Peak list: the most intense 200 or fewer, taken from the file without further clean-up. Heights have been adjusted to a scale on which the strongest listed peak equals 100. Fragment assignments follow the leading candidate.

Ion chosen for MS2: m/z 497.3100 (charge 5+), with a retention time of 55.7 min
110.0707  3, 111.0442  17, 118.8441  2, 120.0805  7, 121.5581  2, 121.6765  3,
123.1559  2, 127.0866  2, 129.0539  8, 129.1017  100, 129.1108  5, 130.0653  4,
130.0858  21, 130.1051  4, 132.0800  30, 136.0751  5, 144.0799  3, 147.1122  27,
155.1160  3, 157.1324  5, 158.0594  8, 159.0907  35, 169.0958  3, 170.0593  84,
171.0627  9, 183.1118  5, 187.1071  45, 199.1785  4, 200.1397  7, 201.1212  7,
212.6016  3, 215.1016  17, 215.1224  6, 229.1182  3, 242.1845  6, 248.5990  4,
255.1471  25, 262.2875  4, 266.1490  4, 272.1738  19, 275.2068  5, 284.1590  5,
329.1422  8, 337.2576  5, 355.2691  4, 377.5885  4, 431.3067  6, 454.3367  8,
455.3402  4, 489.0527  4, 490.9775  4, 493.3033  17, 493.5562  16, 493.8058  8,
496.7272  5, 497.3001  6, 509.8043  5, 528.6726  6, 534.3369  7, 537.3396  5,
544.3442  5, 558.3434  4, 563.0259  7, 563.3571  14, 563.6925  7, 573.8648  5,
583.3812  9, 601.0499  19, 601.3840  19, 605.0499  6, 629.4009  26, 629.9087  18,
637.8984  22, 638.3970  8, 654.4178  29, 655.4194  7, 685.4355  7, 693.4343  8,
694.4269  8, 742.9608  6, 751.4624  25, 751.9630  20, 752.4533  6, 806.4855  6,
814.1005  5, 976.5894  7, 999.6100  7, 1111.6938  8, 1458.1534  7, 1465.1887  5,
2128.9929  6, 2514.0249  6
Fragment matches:
147.1122: y1
275.2068: y2
431.3067: y3
806.4855: y6
976.5894: y8
637.8984: y11^2
751.4624: y13^2
534.3369: y14^3
242.1845: b2
355.2691: b3
454.3367: b4
583.3812: b5
654.4178: b6
129.1017: y1-H2O
130.0858: y1-NH3
685.4355: y12-H2O^2
337.2576: b3-H2O
329.1422: int DVN
120.0805: immonium F
455.3402: b4 M+1
638.3970: y11^2 M+1
655.4194: b6 M+1
751.9630: y13^2 M+1
Possible identities: {"KLLVEALDVNIGIKGLIFDRKK": 0.90}
PTMs: none
Molecular formula: C115H200N30O30
Precursor mass error: +3.6 ppm

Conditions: Sample species: Homo sapiens. Digestion: trypsin. Fragmentation type: HCD.